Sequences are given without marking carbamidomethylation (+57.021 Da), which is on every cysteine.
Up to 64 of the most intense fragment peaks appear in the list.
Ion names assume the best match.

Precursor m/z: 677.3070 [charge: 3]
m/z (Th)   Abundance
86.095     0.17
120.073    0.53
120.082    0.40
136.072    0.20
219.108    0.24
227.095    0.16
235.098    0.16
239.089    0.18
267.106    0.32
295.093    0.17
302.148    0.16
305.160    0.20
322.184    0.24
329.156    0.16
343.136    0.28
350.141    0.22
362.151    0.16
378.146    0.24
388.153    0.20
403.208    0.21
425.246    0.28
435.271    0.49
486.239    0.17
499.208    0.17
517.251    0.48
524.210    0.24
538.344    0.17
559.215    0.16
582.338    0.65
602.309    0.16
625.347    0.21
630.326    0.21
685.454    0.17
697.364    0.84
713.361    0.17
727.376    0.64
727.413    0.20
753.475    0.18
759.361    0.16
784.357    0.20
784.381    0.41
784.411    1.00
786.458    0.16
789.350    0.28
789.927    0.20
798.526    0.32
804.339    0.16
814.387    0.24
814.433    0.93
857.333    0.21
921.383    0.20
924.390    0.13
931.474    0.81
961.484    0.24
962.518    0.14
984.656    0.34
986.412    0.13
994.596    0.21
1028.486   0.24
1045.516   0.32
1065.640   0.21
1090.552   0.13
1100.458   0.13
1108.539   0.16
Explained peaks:
y2 322.184
y3 435.271
y4 582.338
y5 697.364
y6 784.411
y7 931.474
y8 1045.516
b4 524.210
b7 857.333
y2-NH3 305.160
y8-NH3 1028.486
b3-H2O 378.146
imm L/I 86.095
imm F 120.082
Peptide call: YMTQFADQNFSDFLFR
ID confidence: 99%
Could also be: none
Modified residues: none; Precursor error: -2.4 ppm; Explained intensity: 34%; Bonds covered: 9 of 15; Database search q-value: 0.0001; Protein: Nuclear pore complex protein Nup133 (NUP133, Q8WUM0)

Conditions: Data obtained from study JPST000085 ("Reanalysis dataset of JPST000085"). The material is from Homo sapiens. Recorded for this sample: strain: 585A1 induced pluripotent stem cell line; material: cells. Proteolysis: trypsin. The mass spectrometer was TripleTOF 5600.